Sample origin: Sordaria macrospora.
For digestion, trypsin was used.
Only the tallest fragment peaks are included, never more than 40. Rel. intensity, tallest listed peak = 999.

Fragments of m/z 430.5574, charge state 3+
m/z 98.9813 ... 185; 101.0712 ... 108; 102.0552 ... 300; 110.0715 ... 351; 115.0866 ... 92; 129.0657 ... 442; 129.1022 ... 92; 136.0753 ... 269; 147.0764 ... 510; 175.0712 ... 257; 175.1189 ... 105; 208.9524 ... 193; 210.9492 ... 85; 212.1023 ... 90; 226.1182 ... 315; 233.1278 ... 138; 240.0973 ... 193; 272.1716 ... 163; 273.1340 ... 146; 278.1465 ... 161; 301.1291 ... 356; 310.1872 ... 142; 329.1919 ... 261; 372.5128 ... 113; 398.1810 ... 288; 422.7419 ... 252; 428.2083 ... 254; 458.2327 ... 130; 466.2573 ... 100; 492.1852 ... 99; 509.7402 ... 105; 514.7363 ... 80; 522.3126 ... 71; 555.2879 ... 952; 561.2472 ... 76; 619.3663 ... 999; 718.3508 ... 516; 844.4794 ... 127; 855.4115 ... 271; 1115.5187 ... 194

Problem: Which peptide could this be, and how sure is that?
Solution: EQTSPQPHIPR (near certain)

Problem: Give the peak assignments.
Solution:
ion	m/z
y1	175.12
y2	272.17
y4	522.31
y5	619.37
y5 2+	310.19
y7	844.48
y7 2+	422.74
y8 2+	466.26
b2-H2O	240.10
a1	102.06
imm. Q	101.07
imm. H	110.07

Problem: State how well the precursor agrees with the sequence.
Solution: The deviation from the calculated m/z of 430.5581 is -1.6 ppm.